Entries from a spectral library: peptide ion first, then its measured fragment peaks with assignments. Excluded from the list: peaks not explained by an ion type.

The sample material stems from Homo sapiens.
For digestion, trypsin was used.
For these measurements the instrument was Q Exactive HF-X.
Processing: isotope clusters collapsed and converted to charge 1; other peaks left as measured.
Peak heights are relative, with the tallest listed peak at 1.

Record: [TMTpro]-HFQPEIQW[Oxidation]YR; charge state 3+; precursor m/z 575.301
110.0717 0.247 <immonium H>
120.0811 1.000 <immonium F>
136.0758 0.073 <immonium Y>
158.0926 0.043 <y1-NH3>
175.1191 0.200 <y1>
199.1079 0.113 <int PE-CO>
221.6402 0.196 <b1²⁺>
227.1028 0.225 <int PE>
242.1500 0.029 <int IQ>
276.1343 0.035 <int FQ>
295.1746 0.041 <b2²⁺>
305.2141 0.178 <whole tag>
321.1559 0.066 <y2-NH3>
338.1822 0.048 <y2>
340.1867 0.050 <int PEI>
414.2787 0.272 <a1>
442.2738 0.891 <b1>
444.2248 0.028 <int IQW[Oxidation]>
468.2456 0.050 <int QPEI>
523.2306 0.073 <y3-NH3>
540.2570 0.084 <y3>
561.3480 0.119 <a2>
589.3427 0.255 <b2>
651.2891 0.050 <y4-NH3>
668.3154 0.194 <y4>
717.4005 0.193 <b3>
781.3997 0.268 <y5>
892.4292 0.065 <y6-H2O>
910.4418 0.155 <y6>
990.4650 0.032 <y7-NH3>
1007.4949 0.658 <y7>
1118.5280 0.092 <y8-NH3>
1282.6198 0.030 <y9>
Confidence: probable

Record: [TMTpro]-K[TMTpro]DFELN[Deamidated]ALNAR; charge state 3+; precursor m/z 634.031
112.0874 0.051 <immonium R-NH3>
120.0811 0.119 <immonium F>
158.0925 0.118 <y1-NH3>
175.1190 0.410 <y1>
229.1296 0.050 <y2-NH3>
246.1562 0.062 <y2>
305.2141 0.192 <whole tag>
343.1725 0.097 <y3-NH3>
544.3205 1.000 <y5>
659.3473 0.100 <y6>
772.4327 0.069 <y7>
852.5419 0.159 <b2>
901.4746 0.062 <y8>
1048.5422 0.454 <y9>
1128.6560 0.125 <b4>
1356.7665 0.331 <b6>
1427.8053 0.157 <b7>
Confidence: confident

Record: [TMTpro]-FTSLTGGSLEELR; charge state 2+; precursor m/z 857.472
112.0874 0.066 <immonium R-NH3>
120.0812 0.173 <immonium F>
158.0926 0.180 <y1-NH3>
175.1192 0.703 <y1>
271.1768 0.088 <y2-NH3>
288.2032 1.000 <y2>
305.2145 0.496 <whole tag>
417.2459 0.214 <y3>
424.2883 0.219 <a1>
452.2836 0.312 <b1>
553.3314 0.139 <b2>
640.3640 0.169 <b3>
753.4485 0.130 <b4>
803.4257 0.088 <y7>
854.4965 0.069 <b5>
860.4476 0.227 <y8>
961.4956 0.193 <y9>
968.5369 0.075 <b7>
1037.5603 0.112 <b8-H2O>
1055.5723 0.091 <b8>
1074.5780 0.111 <y10>
1161.6141 0.189 <y11>
1262.6606 0.480 <y12>
1426.7375 0.075 <b11>
1713.9363 0.959 <p>
Confidence: confident

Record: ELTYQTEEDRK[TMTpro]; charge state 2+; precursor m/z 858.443
136.0759 0.140 <immonium Y>
215.1392 0.282 <a2>
225.1236 0.087 <b2-H2O>
243.1341 0.170 <b2>
305.2144 0.103 <whole tag>
326.1714 0.170 <b3-H2O>
344.1818 0.095 <b3>
393.1771 0.039 <int TYQ>
451.3206 0.100 <y1>
489.2345 0.050 <b4-H2O>
541.2941 0.034 <y6²⁺>
590.3969 0.044 <y2-NH3>
607.4218 0.335 <y2>
705.4218 0.036 <y3-NH3>
722.4507 0.047 <y3>
793.9224 0.054 <y10²⁺>
851.4914 0.091 <y4>
963.5084 0.033 <y5-NH3>
980.5318 0.037 <y5>
1064.5553 0.063 <y6-NH3>
1081.5833 0.196 <y6>
1191.6356 0.034 <y7-H2O>
1192.6177 0.076 <y7-NH3>
1209.6414 0.112 <y7>
1265.5643 0.159 <b10>
1372.7047 0.195 <y8>
1473.7531 0.217 <y9>
1715.8781 1.000 <p>
Confidence: confident